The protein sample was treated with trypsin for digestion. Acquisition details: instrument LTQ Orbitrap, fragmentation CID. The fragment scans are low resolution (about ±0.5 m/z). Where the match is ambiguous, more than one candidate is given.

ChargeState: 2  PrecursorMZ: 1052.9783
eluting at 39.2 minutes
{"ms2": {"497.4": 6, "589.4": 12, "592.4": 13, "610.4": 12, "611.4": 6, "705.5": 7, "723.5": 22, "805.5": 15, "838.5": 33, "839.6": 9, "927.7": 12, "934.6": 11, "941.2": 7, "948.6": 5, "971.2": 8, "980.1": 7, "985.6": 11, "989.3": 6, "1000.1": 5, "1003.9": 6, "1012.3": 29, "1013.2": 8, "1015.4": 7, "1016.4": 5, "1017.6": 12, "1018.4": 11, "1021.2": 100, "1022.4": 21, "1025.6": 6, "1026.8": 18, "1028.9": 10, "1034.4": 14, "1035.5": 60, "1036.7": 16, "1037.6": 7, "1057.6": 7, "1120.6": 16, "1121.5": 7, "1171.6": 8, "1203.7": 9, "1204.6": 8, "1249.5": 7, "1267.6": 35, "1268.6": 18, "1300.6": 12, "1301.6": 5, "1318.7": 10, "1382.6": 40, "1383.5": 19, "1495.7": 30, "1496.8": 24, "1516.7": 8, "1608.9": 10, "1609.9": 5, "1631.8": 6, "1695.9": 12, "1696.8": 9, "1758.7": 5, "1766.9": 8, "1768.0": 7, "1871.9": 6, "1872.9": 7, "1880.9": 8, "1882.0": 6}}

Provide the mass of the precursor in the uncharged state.
M = (m/z − 1.00728) × 2 = 2103.942 Da.

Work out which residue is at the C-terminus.
K, that is, lysine.

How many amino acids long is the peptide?
A total of 19 residues.

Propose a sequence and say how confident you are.
SHNASIIDM(ox)GEESENQLSK - confident

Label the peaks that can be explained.
y5 589.4, y7 +SE 805.5, y8 +E 934.6, y10 +GE 1120.6, y11 +M(ox) 1267.6, y12 +D 1382.6, y13 +I 1495.7, y14 +I 1608.9, y15 +S 1695.9, y16 +A 1766.9, y17 +N 1880.9, y17++ 941.2, b5 497.4, b6 +I 610.4, b7 +I 723.5, b8 +D 838.5, b9 +M(ox) 985.6, b11 +GE 1171.6, b12 +E 1300.6, b14 +SE 1516.7, b16 +NQ 1758.7, b17 +L 1871.9, b18++ +S 980.1, y11-H2O 1249.5, b6-H2O 592.4, b7-H2O 705.5, b10-NH3 1025.6, b6 isotope 611.4, b8 isotope 839.6, y10 isotope 1121.5, y11 isotope 1268.6, b12 isotope 1301.6, y12 isotope 1383.5, y13 isotope 1496.8, y14 isotope 1609.9, y15 isotope 1696.8, y16 isotope 1768.0, b17 isotope 1872.9, y17 isotope 1882.0